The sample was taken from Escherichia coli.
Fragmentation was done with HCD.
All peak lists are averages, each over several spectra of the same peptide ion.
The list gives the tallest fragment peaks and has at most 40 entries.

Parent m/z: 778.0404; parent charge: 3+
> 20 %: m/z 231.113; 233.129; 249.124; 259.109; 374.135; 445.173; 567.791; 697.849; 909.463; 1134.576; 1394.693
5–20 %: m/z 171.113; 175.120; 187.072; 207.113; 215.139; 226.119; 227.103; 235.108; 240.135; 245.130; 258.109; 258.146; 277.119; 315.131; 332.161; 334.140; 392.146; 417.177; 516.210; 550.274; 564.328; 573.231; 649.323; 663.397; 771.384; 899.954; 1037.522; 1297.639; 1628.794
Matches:
  EFDAAGISFPYPQMDVNFKR | secure, 99%
Modifications: none
Calculated mass: 2331.0994 Da
Protein match: Small-conductance mechanosensitive channel (mscS, P0C0S1)
Taxon: Escherichia coli
Stretches of unproven order: E1-F2, G6-I7, M14-D15, N17-K19
Assignments:
171.113	internal GI
175.120	y1
187.072	internal DA
207.113	internal SF-CO
226.119	internal PQ
235.108	internal SF
240.135	internal GIS-H2O
245.130	internal FP
249.124	a2
258.109	internal DAA
258.146	internal GIS
259.109	b2-H2O
277.119	b2
315.131	internal DAAG
332.161	internal SFP
334.140	internal FDA
374.135	b3-H2O
392.146	b3
445.173	b4-H2O
516.210	b5-H2O
564.328	y4
567.791	y9++
573.231	b6-H2O
649.323	y10++
663.397	y5
697.849	y11++
771.384	y12++
899.954	y15++
909.463	y7
1037.522	y8
1134.576	y9
1297.639	y10
1394.693	y11
1628.794	y13